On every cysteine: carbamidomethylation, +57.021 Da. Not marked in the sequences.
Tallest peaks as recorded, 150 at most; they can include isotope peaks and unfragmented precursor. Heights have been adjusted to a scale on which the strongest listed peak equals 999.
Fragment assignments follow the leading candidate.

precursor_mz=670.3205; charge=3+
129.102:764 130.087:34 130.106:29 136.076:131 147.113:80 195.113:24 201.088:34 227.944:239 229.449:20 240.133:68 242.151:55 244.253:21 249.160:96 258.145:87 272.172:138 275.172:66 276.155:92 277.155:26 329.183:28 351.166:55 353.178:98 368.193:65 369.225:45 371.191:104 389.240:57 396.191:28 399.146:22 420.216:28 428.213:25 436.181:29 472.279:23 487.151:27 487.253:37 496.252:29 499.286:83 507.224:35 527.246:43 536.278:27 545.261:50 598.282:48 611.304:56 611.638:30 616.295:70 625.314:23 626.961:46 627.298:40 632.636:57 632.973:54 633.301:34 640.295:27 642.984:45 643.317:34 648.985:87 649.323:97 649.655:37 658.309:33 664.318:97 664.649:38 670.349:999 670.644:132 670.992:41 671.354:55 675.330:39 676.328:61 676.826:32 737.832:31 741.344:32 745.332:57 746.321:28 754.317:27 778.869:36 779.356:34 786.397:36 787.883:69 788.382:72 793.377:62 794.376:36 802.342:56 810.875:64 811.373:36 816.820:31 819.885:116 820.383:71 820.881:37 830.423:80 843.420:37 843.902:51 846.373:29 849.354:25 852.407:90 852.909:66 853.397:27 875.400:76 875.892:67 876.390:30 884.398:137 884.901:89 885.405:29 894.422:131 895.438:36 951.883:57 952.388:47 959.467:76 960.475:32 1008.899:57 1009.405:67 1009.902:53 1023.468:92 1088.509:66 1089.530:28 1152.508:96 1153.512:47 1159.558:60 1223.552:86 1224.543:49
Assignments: 147.113 y1; 276.155 y2; 389.240 y3; 536.278 y4; 793.377 y6; 894.422 y7; 1023.468 y8; 1152.508 y9; 1223.552 y10; 676.328 y11++; 819.885 y14++; 884.398 y15++; 632.636 y16+++; 242.151 b2; 371.191 b3; 428.213 b4; 658.309 b6; 786.397 b7; 129.102 y1-H2O; 130.087 y1-NH3; 258.145 y2-H2O; 472.279 y4-CH4SO; 830.423 y7-CH4SO; 959.467 y8-CH4SO; 1088.509 y9-CH4SO; 787.883 y14-CH4SO++; 810.875 y14-H2O++; 852.407 y15-CH4SO++; 875.400 y15-H2O++; 353.178 b3-H2O; 640.295 b6-H2O; 420.216 b8-H2O++; 802.342 b14-NH3++; 648.985 parent-CH4SO+++; 664.318 parent-H2O+++; 329.183 int(EKA); 130.106 y1-H2O isotope; 632.973 y16+++ isotope; 649.323 parent-CH4SO+++ isotope; 649.655 parent-CH4SO+++ 2nd isotope; 664.649 parent-H2O+++ isotope; 676.826 y11++ isotope; 788.382 y14-CH4SO++ isotope; 794.376 y6 isotope; 811.373 y14-H2O++ isotope; 820.383 y14++ isotope; 820.881 y14++ 2nd isotope; 852.909 y15-CH4SO++ isotope; 884.901 y15++ isotope; 885.405 y15++ 2nd isotope; 960.475 y8-CH4SO isotope; 1153.512 y9 isotope
Possible peptides:
#1 [Acetyl]-AKEGTEKAEETEQM[Oxidation]IEK, probability 0.99
Elemental formula: C82H137N21O35S | Mass error: +4.5 ppm | Intensity explained: 49% | Bonds covered: 14 of 16 | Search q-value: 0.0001

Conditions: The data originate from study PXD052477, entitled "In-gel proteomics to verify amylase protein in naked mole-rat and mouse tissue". The study's record names Mus musculus and Heterocephalus glaber. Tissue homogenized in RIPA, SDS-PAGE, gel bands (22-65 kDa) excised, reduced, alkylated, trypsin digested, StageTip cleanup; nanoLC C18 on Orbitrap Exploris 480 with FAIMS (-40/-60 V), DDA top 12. Sample conditions: extract: in-gel tryptic digest. Proteolytic enzyme: trypsin. MS/MS on Orbitrap Exploris 480, fragmentation by HCD.